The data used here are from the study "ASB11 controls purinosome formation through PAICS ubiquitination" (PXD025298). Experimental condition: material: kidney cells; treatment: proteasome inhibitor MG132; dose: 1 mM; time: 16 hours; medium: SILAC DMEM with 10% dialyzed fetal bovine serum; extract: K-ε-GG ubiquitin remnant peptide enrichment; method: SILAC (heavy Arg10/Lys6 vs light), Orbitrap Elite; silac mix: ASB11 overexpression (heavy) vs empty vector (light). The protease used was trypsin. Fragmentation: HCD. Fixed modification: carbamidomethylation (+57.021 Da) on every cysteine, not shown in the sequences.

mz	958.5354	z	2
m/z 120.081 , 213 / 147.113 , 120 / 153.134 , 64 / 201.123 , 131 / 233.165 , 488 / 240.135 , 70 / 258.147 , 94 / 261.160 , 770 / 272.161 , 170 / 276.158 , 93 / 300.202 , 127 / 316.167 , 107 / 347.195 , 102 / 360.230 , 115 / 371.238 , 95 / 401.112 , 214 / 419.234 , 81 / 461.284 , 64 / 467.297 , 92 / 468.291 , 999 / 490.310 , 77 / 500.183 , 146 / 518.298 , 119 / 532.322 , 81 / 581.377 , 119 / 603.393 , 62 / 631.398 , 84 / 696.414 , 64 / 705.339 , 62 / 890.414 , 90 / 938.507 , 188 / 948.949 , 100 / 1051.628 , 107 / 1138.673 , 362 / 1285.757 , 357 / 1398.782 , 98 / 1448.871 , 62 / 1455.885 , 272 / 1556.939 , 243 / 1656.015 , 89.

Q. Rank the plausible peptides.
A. LFVTGLFSLNQDIPAFK[Label:13C(6)] (0.99)

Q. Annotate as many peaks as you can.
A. y1 +K[Label:13C(6)] (153.13); y2 +F (300.20); y3 +A (371.24); y4 +P (468.29); y5 +I (581.38); y6 +D (696.41); y8 +NQ (938.51); y12 (1398.78); b2 +LF (261.16); b3 +V (360.23); b4 +T (461.28); b5 +G (518.30); a2 (233.17); a5 (490.31); int VT (201.12); int VTG-H2O (240.14); int VTG (258.15); int TGL (272.16); int PAF (316.17); int TGLF (419.23); Imm-F (120.08)

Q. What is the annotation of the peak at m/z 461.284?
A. The peak at m/z 461.284 is the ion b4, which here means the first 4 residues (LFVT), charge 1+.

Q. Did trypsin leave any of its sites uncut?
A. Zero.

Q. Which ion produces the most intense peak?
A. At m/z 468.291: y4, corresponding to the last 4 residues (PAFK), charge 1+.

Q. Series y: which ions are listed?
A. y1, y2, y3, y4, y5, y6, y8 and y12.